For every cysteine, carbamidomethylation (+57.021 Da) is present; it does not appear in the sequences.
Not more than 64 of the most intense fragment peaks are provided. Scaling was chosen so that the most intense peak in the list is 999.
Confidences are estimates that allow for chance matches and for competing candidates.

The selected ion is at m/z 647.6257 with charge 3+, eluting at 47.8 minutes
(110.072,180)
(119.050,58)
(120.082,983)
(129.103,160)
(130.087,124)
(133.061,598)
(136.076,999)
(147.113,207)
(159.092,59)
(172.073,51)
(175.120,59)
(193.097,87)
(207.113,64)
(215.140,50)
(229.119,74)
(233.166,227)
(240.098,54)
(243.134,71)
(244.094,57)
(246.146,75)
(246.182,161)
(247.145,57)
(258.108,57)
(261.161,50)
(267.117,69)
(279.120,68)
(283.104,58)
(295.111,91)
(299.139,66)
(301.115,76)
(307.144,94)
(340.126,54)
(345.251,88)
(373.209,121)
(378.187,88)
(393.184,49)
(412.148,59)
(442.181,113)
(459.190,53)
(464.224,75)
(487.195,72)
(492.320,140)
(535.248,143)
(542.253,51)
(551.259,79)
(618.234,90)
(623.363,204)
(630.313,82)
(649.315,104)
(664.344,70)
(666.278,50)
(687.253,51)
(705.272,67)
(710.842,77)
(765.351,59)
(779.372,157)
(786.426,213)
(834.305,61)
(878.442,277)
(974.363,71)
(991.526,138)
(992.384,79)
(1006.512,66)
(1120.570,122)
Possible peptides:
1. FSDHMSETGYYMFVVK [firm, 99%]
Modified residues: none
Elemental formula: C89H125N19O26S2
Calculated monoisotopic mass: 1939.8485 Da
Precursor error: +3.5 ppm
Bond coverage: 12 of 15
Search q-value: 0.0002
Observed mass: 1939.855 Da
Stretches of unproven order: F1-H4
Fragment annotation:
imm H	110.072
imm F	120.082
y1-H2O	129.103
y1-NH3	130.087
imm Y	136.076
y1	147.113
a2	207.113
y2	246.182
internal FV	247.145
internal YM-CO	267.117
internal YM	295.111
internal SDH	340.126
y3	345.251
internal MFV	378.187
internal YMF	442.181
b4	487.195
y4	492.320
b5	618.234
y5	623.363
b6-H2O	687.253
b6	705.272
y6	786.426
b7	834.305
b9-H2O	974.363
b9	992.384
y8	1006.512

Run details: The digest was prepared with trypsin. Acquired on Q Exactive HF-X with HCD.